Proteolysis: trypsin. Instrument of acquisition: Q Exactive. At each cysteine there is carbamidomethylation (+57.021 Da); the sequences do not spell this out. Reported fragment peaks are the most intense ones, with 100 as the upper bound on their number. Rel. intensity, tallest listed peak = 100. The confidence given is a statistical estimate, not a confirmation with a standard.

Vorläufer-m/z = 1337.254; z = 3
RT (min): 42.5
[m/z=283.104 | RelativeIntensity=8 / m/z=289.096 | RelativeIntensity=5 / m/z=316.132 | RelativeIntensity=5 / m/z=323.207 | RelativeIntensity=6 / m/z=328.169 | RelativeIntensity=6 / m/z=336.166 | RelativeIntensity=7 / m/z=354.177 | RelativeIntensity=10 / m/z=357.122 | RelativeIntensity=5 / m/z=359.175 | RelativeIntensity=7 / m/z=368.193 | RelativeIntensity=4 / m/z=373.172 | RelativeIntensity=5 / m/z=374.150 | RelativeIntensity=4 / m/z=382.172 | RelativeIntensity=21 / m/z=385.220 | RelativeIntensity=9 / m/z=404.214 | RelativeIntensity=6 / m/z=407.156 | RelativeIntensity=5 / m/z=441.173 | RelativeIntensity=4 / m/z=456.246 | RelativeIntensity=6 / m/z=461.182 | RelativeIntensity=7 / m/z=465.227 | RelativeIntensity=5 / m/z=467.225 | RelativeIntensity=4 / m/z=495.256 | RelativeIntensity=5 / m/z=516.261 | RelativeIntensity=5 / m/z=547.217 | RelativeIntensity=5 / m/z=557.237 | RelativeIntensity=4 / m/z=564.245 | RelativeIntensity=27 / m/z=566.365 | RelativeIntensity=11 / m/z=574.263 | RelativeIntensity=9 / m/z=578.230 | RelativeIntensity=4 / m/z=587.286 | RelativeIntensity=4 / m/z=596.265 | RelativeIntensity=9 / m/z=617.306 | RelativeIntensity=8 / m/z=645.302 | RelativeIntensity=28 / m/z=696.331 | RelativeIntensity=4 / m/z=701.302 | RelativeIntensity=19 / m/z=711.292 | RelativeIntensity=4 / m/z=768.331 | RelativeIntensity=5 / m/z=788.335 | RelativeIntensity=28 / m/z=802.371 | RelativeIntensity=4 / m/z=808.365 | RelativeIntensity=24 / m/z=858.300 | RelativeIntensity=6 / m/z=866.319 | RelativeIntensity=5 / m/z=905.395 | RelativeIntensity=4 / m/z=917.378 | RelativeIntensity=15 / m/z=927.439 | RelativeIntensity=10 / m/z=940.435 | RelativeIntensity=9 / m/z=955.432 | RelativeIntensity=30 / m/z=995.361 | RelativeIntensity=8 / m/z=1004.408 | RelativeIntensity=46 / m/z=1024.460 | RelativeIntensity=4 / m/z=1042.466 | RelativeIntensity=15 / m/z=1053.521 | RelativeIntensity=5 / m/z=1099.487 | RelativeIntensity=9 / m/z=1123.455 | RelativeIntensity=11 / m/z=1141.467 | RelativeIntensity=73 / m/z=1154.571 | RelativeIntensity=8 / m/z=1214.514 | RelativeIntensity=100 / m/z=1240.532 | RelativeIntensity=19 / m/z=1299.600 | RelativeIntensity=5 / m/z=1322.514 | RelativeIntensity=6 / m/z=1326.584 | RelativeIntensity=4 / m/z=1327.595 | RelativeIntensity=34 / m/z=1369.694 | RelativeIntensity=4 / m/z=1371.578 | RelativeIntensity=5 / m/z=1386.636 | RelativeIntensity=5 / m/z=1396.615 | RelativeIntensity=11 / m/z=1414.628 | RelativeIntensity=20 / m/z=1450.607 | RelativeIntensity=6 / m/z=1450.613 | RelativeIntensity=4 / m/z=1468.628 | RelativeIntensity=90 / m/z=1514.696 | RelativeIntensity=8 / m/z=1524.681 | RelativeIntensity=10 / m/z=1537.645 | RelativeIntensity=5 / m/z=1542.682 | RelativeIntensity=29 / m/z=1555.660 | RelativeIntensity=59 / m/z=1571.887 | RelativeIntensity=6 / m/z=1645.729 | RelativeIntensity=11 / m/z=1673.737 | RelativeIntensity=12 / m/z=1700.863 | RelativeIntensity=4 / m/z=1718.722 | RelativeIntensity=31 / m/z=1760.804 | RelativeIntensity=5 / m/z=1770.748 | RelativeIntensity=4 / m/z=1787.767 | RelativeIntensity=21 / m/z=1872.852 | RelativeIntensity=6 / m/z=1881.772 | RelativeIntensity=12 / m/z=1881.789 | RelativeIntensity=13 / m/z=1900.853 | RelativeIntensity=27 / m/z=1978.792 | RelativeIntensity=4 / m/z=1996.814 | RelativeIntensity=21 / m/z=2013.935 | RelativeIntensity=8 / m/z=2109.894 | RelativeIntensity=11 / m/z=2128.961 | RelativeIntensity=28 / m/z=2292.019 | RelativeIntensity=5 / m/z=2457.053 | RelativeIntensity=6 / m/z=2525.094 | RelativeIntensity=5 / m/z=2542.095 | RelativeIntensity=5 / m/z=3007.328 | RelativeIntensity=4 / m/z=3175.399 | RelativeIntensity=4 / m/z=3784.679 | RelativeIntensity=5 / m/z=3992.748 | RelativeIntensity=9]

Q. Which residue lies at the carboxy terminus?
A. Lysine (K).

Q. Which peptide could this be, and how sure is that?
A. IRDMEYFSGDISQMNLLDYYSPMVHSESHCQEK 0.99

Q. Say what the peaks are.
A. 1214.514 (b10), 1468.628 (y12), 1141.467 (y9), 1555.660 (y13), 1004.408 (y8), 1327.595 (b11), 1718.722 (y14), 955.432 (b7), 1542.682 (b13), 645.302 (b5), 2128.961 (b18), 788.335 (y6), 564.245 (y4), 1900.853 (b16), 808.365 (b6), 1996.814 (y16), 1787.767 (b15), 1414.628 (b12), 1240.532 (y10), 701.302 (y5), 1042.466 (b8), 917.378 (y7), 1881.789 (y15), 1673.737 (b14), 1396.615 (b12-H2O), 1123.455 (y9-H2O), 2109.894 (y17), 1645.729 (a14), 1524.681 (b13-H2O), 927.439 (a7), 1099.487 (b9), 385.220 (b3), 1514.696 (a13), 2013.935 (b17), 617.306 (a5), 359.175 (int MNL), 461.182 (int SQMN), 404.214 (y3), 328.169 (int PMV), 456.246 (int NLLD), 1872.852 (a16), 2292.019 (b19), 1371.578 (y11), 407.156 (int FSGD), 1537.645 (y13-H2O), 516.261 (b4), 2525.094 (b21-NH3), 465.227 (int PMVH), 1299.600 (a11), 373.172 (int SGDI), 316.132 (int SPM), 1386.636 (a12), 547.217 (y4-NH3), 289.096 (int CQ), 1450.613 (y12-H2O), 368.193 (b3-NH3), 1024.460 (b8-H2O), 374.150 (int QMN), 1978.792 (y16-H2O), 441.173 (int HSES), 1770.748 (b15-NH3)